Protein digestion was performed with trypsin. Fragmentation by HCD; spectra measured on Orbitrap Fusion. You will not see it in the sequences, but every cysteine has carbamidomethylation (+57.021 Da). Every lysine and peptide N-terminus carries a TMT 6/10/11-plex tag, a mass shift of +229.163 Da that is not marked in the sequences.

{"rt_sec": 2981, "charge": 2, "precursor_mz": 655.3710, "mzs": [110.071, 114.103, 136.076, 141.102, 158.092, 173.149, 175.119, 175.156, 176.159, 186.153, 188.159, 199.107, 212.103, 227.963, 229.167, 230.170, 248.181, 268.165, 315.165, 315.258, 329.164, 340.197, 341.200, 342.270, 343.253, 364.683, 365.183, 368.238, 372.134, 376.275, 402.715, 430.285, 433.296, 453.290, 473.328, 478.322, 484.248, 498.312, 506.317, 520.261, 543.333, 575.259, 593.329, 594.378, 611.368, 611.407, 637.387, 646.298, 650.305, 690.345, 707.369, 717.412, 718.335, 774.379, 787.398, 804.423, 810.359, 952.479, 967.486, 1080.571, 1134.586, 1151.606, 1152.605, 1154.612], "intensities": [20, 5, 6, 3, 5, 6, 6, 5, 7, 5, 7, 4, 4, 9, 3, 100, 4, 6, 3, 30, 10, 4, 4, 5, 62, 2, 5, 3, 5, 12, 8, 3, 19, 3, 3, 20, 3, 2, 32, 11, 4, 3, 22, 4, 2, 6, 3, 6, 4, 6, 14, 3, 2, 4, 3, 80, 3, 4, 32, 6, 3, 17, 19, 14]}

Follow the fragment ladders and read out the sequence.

The precursor m/z of 655.3710 at charge 2+ translates to a neutral mass of 1308.727 Da.

y series (read from the C-terminus; start 19.018, water plus a proton):
y1 376.275: +357.257 = K(+229.16)
y2 433.296: +57.021 = G
y3 593.329: +160.033 = C(+57.02)
y4 707.369: +114.040 = N
y5 804.423: +97.054 = P
y6 967.486: +163.063 = Y
Gap between the last y ion and the whole peptide (MH+): 342.25 = L/I with the terminal +229.16

Here is the b series, read from the N-terminus and starting from a proton (1.007):
b1 343.253: +342.246 = L/I with the terminal +229.16
b2 506.317: +163.064 = Y
b4 717.412: +211.095 = a mass that would fit N + P
Gap from the last b ion to MH+ - H2O: 574.31 = residues not identified by this step

The assignment is LYPNCGK, and calculation gives its mass as 1308.727 Da. The ladders do not distinguish L from I.

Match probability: 99%
Assigned peaks: 136.076 immonium Y; 212.103 int. PN; 230.170 intact tag; 315.258 a1; 343.253 b1; 372.134 int. PNC; 376.275 y1; 402.715 y5²⁺; 433.296 y2; 478.322 a2; 484.248 y6²⁺; 506.317 b2; 593.329 y3; 690.345 y4-NH3; 707.369 y4; 717.412 b4; 787.398 y5-NH3; 804.423 y5; 967.486 y6